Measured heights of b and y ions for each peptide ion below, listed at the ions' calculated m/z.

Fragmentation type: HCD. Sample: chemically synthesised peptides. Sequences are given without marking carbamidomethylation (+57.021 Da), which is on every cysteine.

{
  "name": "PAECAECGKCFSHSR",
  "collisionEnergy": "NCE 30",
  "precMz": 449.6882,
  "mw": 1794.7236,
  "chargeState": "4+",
  "peakList": [[1138.49,4,"y9"],[978.46,14,"y8"],[921.44,3,"y7"],[814.32,7,"y13++"],[793.34,55,"y6"],[749.80,69,"y12++"],[669.79,62,"y11++"],[658.25,12,"b6"],[634.27,37,"y10++"],[633.31,29,"y5"],[582.22,3,"b10++"],[569.75,100,"y9++"],[566.90,4,"y14+++"],[543.22,6,"y13+++"],[529.21,24,"b5"],[500.20,23,"y12+++"],[489.73,36,"y8++"],[486.24,45,"y4"],[461.22,10,"y7++"],[458.17,41,"b4"],[446.86,3,"y11+++"],[399.21,38,"y3"],[397.17,19,"y6++"],[380.17,20,"y9+++"],[326.82,2,"y8+++"],[317.16,2,"y5++"],[298.14,24,"b3"],[262.15,37,"y2"],[243.62,3,"y4++"],[200.11,13,"y3++"],[175.12,16,"y1"],[169.10,32,"b2"]]
}

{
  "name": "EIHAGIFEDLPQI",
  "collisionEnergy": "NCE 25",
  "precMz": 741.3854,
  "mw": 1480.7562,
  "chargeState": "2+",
  "peakList": [[1350.67,2,"b12"],[1222.61,2,"b11"],[1125.56,69,"b10"],[1012.47,19,"b9"],[897.45,3,"b8"],[768.40,3,"b7"],[675.84,6,"b12++"],[621.34,6,"b6"],[620.32,1,"y11++"],[611.81,4,"b11++"],[563.28,3,"b10++"],[508.25,2,"b5"],[506.74,3,"b9++"],[470.30,3,"y4"],[451.23,2,"b4"],[380.19,2,"b3"],[357.21,100,"y3"],[260.16,5,"y2"],[243.13,2,"b2"]]
}

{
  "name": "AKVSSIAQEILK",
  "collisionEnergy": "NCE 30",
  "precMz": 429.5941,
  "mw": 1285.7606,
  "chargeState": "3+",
  "peakList": [[914.49,2,"b9"],[901.54,1,"y8"],[785.45,2,"b8"],[701.42,100,"y6"],[657.39,6,"b7"],[630.38,51,"y5"],[586.36,35,"b6"],[502.32,41,"y4"],[473.27,50,"b5"],[386.24,6,"b4"],[373.28,22,"y3"],[351.21,5,"y6++"],[315.69,2,"y5++"],[299.21,8,"b3"],[260.20,34,"y2"],[200.14,16,"b2"],[147.11,37,"y1"]]
}

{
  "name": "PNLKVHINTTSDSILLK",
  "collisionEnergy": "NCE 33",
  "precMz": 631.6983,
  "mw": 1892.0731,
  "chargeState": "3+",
  "peakList": [[1440.81,6,"y13"],[1407.72,5,"b13"],[1341.74,14,"y12"],[1205.66,11,"b11"],[1204.68,18,"y11"],[1091.59,61,"y10"],[977.55,36,"y9"],[916.54,4,"b8"],[898.52,32,"y16++"],[876.50,35,"y8"],[841.50,33,"y15++"],[817.45,14,"b15++"],[802.49,16,"b7"],[784.95,27,"y14++"],[775.46,36,"y7"],[760.91,28,"b14++"],[720.91,14,"y13++"],[704.36,71,"b13++"],[689.41,39,"b6"],[688.42,18,"y6"],[671.37,26,"y12++"],[660.85,29,"b12++"],[603.34,6,"b11++"],[573.40,28,"y5"],[559.82,8,"b10++"],[552.35,15,"b5"],[546.30,3,"y10++"],[509.30,11,"b9++"],[486.36,5,"y4"],[458.77,18,"b8++"],[453.28,9,"b4"],[401.75,26,"b7++"],[373.28,39,"y3"],[345.21,25,"b6++"],[325.19,28,"b3"],[260.20,60,"y2"],[212.10,100,"b2"],[147.11,61,"y1"]]
}

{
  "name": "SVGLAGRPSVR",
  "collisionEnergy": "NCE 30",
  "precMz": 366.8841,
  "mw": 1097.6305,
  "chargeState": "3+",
  "peakList": [[738.43,2,"b8"],[506.31,3,"y10++"],[458.27,12,"y4"],[456.77,100,"y9++"],[428.26,5,"y8++"],[371.72,9,"y7++"],[336.20,2,"y6++"],[244.13,2,"b3"],[187.11,7,"b2"],[175.12,9,"y1"]]
}